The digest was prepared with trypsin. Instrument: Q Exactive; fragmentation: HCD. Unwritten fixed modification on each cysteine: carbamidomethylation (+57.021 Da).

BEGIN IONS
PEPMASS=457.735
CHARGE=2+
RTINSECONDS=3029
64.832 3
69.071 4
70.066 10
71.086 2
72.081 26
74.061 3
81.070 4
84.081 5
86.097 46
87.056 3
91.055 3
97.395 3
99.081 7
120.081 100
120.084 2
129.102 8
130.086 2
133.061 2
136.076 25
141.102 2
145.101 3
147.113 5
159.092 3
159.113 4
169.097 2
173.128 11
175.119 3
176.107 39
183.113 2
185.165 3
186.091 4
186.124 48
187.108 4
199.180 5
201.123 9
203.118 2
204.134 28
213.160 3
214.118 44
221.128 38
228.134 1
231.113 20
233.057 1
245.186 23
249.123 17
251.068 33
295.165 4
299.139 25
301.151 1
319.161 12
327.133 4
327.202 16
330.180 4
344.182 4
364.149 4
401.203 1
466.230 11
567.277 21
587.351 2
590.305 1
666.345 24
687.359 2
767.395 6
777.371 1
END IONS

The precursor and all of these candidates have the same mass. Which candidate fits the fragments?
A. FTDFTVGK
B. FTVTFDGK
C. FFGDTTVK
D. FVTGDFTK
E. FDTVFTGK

B, sequence FTVTFDGK.

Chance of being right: 0.99
Assignments:
120.08	immonium F
186.12	y2-18
221.13	a2
204.13	y2
72.08	immonium V
666.35	y6
567.28	y5
231.11	b2-18
249.12	b2
319.16	y3
466.23	y4
173.13	int TV-28
201.12	int TV
129.10	y1-18
767.40	y7
147.11	y1
84.08	immonium K-17
187.11	y2-17
330.18	b3-18
364.15	int TFD
74.06	immonium T
183.11	int TV-18
130.09	y1-17
301.15	y3-18